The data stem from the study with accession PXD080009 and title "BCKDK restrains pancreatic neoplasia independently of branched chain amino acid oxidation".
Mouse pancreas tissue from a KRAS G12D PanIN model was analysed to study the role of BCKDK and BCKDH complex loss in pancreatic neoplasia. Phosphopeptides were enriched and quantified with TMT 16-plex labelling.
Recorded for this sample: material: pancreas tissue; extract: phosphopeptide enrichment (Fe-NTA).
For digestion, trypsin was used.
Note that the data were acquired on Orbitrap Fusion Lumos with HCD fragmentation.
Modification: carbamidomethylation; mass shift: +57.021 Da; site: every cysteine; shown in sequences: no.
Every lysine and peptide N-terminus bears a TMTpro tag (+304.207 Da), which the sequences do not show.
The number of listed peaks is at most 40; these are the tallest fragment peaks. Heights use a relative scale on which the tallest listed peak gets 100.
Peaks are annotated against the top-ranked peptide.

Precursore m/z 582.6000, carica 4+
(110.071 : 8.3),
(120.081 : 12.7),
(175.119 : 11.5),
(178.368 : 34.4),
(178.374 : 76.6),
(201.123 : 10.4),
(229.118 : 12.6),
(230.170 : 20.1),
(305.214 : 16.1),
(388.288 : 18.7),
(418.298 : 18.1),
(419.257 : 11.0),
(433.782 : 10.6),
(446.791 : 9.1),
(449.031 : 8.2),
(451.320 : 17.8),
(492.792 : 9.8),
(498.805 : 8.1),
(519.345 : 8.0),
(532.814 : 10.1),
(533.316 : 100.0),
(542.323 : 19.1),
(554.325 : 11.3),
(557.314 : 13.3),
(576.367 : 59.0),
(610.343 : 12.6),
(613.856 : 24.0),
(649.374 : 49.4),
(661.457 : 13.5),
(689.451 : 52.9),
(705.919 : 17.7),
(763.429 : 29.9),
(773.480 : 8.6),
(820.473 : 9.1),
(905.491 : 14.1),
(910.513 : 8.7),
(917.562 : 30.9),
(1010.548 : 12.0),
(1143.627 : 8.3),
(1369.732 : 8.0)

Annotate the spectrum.
y1 +R at 175.119, y5++ at 492.792, y6++ +E at 557.314, y7++ +L at 613.856, y8++ +A at 649.374, y9++ +L at 705.919, y10++ +D at 763.429, b1 +L at 418.298, b2 +T at 519.345, b3 +G at 576.367, b4 +L at 689.451, b6 +LD at 917.562, a4 at 661.457, whole tag at 305.214

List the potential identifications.
1. LTGLLDLALEKDYVR | 0.99

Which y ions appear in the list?
y1, y5, y6, y7, y8, y9 and y10.

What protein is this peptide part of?
Pancreatic alpha-amylase 2a5 (Amy2a5, P00688), residues 174 to 188; it is shared, with other genes numbering 2.

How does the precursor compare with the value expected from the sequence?
m/z (calc) = 582.6012; error = -2.1 ppm.